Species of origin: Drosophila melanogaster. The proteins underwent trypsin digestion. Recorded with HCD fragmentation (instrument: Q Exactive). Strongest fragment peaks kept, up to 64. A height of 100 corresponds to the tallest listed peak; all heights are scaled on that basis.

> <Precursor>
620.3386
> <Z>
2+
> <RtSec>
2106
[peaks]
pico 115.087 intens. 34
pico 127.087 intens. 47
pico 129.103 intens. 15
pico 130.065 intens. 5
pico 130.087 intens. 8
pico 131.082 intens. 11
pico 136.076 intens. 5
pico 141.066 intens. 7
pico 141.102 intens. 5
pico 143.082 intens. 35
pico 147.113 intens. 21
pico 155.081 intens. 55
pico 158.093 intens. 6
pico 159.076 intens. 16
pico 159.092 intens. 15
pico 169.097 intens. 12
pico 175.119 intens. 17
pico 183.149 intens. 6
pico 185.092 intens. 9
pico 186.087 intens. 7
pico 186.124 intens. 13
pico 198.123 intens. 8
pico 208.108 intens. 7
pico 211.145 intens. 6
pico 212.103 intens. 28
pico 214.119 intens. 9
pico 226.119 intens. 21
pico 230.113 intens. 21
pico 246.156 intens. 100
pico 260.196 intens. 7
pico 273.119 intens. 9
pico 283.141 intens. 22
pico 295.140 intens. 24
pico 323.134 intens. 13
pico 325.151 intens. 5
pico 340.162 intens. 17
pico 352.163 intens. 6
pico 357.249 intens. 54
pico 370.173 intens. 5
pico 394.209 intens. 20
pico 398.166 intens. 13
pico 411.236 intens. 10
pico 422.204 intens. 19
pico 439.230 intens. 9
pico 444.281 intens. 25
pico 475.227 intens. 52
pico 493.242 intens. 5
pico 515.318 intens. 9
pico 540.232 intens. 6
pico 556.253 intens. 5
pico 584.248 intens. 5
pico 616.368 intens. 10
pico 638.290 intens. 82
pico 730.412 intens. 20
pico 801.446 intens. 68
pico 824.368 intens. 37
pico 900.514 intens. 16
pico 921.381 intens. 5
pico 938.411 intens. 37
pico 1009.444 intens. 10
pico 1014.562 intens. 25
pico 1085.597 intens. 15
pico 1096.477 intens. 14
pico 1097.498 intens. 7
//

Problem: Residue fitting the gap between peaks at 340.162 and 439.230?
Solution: Delta = 99.068; match: valine (V) (residue mass 99.068).

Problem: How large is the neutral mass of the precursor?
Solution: Evaluating 2 × (m/z − 1.00728) gives 1238.663 Da.

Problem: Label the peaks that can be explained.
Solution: y1+ +K (147.113), y2+ +L (260.196), y3+ +P (357.249), y4+ +S (444.281), y5+ +A (515.318), y6+ +T (616.368), y7+ +N (730.412), y8+ +A (801.446), y9+ +V (900.514), y10+ +N (1014.562), y11+ +A (1085.597), b2+ +GP (155.081), b3+ +A (226.119), b4+ +N (340.162), b5+ +V (439.230), y1-H2O+ (129.103), y1-NH3+ (130.087), b3-H2O+ (208.108), b4-NH3+ (323.134), b5-NH3+ (422.204), b6-NH3+ (493.242), a2+ (127.087), a3+ (198.123), a5+ (411.236), PAN internal (283.141)

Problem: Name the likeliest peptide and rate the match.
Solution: GPANVANTASPLK
Certainty: 99%

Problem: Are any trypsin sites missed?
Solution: Zero.

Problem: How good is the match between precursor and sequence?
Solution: That is an error of +0.6 ppm, since the calculated m/z is 620.3382.